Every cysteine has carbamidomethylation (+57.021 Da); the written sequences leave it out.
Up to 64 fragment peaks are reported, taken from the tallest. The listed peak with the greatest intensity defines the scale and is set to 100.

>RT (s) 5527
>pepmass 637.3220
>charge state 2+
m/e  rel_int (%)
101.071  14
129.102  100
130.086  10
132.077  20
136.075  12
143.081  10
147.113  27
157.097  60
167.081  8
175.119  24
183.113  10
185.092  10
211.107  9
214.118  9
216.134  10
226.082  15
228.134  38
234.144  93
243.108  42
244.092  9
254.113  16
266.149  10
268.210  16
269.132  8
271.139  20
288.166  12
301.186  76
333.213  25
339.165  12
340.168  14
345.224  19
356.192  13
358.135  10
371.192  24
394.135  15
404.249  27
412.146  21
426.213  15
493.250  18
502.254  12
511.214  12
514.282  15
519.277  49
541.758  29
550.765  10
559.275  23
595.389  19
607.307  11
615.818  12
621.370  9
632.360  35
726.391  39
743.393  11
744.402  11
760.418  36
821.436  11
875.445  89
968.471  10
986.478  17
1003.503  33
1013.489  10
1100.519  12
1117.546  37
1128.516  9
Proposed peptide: [+43.0058]-LNQDQLDAVSK
Posterior probability: 99%
Modifications: carbamylation on the N-terminus; Molecular formula: C52H88N16O21; Theoretical neutral mass: 1272.6310 Da; Error: -1.2 ppm; Bond coverage: 10 of 10; Neutral mass: 1272.629 Da; Order not fixed by the main ion series: none
Fragment annotation: 101.071 = imm. Q, 129.102 = a1, 130.086 = y1-NH3, 147.113 = y1, 157.097 = b1, 216.134 = y2-H2O, 234.144 = y2, 243.108 = internal-NQ, 244.092 = internal-QD, 254.113 = b2-NH3, 271.139 = b2, 333.213 = y3, 358.135 = internal-NQD, 404.249 = y4, 493.250 = y9-H2O++, 502.254 = y9++, 519.277 = y5, 550.765 = y10-NH3++, 559.275 = y10++, 632.360 = y6, 743.393 = y7-NH3, 760.418 = y7, 875.445 = y8, 986.478 = y9-NH3, 1003.503 = y9, 1100.519 = y10-NH3, 1117.546 = y10

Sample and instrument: The analysed material came from Homo sapiens. The sample: material: cells; strain: 143B.TK- and its rho0 derivative (mixed); method: SILAC labelling, Q Exactive; silac mix: rho0 cells versus parental 143B.TK- cells. Peptides were produced with trypsin as the protease. MS2 fragmentation method: HCD.